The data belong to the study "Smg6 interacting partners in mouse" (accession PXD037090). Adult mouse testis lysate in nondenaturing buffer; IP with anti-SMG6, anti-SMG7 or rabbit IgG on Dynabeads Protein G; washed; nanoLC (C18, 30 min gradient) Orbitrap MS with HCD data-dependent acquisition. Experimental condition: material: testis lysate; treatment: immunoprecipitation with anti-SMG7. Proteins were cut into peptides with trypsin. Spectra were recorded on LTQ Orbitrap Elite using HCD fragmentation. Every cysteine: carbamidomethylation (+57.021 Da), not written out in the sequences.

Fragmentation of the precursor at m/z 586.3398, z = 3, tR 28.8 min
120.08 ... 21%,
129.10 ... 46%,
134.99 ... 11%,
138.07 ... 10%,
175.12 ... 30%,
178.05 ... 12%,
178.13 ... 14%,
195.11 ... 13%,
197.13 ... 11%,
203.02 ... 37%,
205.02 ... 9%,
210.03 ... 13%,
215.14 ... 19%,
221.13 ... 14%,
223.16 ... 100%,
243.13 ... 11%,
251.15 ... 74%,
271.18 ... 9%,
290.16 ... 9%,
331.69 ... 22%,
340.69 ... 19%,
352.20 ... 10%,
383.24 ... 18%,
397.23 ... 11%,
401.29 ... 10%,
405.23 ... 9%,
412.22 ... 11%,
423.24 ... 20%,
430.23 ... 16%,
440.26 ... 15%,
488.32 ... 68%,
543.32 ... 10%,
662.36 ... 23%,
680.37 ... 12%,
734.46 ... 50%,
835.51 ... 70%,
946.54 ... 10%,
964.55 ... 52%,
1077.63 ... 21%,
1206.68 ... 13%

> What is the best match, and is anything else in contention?
HITAKEIETFVSLLR
Confidence: almost certain

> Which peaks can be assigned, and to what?
mz,ion
120.08,imm F
175.12,y1
197.13,internal-IT-H2O
215.14,internal-IT
223.16,a2
243.13,internal-EI
251.15,b2
271.18,y2-NH3
331.69,b6-H2O 2+
340.69,b6 2+
352.20,b3
397.23,b7 2+
401.29,y3
405.23,b4-H2O
423.24,b4
430.23,internal-TAKE
488.32,y4
662.36,b6-H2O
680.37,b6
734.46,y6
835.51,y7
946.54,y8-H2O
964.55,y8
1077.63,y9
1206.68,y10

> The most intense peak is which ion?
m/z 223.16 represents a2, namely the first 2 residues (HI), charge 1+, minus CO.

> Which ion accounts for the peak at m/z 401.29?
Identity of m/z 401.29: y3 - the last 3 residues (LLR), charge 1+.

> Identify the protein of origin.
Inositol 1,4,5-trisphosphate-gated calcium channel ITPR2 (Itpr2, Q9Z329), residues 609 to 623.